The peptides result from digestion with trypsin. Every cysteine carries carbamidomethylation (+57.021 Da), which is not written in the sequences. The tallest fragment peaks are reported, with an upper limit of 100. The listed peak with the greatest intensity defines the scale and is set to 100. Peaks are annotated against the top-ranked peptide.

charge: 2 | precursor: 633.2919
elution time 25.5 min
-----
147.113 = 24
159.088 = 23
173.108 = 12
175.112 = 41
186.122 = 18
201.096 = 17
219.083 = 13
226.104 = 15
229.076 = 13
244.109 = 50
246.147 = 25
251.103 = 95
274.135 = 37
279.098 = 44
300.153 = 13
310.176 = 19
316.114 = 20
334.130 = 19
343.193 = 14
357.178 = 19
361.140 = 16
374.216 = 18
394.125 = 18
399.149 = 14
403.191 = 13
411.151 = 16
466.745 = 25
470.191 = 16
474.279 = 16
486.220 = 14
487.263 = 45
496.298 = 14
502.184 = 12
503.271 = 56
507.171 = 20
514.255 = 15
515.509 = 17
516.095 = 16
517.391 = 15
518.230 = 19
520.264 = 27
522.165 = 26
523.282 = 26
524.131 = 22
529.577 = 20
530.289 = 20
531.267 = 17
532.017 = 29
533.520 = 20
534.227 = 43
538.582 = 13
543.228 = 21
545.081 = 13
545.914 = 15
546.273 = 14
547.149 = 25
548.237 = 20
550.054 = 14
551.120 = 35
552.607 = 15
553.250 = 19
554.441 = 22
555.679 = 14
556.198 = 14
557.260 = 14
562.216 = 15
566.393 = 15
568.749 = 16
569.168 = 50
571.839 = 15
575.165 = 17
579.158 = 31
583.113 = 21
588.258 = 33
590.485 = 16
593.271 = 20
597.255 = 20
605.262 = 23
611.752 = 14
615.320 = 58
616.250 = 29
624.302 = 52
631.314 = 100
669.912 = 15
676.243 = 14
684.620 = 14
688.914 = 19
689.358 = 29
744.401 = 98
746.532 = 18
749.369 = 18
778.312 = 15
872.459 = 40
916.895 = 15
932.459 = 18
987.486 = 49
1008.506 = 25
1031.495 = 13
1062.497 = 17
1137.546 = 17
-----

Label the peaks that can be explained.
374.216 -> y3, 631.314 -> y5, 744.401 -> y6, 872.459 -> y7, 987.486 -> y8, 279.098 -> b2, 394.125 -> b3, 251.103 -> a2

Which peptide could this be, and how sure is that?
DYDQLQEQAR (prob. 99%)

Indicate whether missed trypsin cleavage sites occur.
The peptide contains none.

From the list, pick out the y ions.
y3, y5, y6, y7 and y8.

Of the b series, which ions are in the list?
b2 and b3.

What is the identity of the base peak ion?
The identity of the m/z 631.314 peak is y5: the last 5 residues (QEQAR), charge 1+.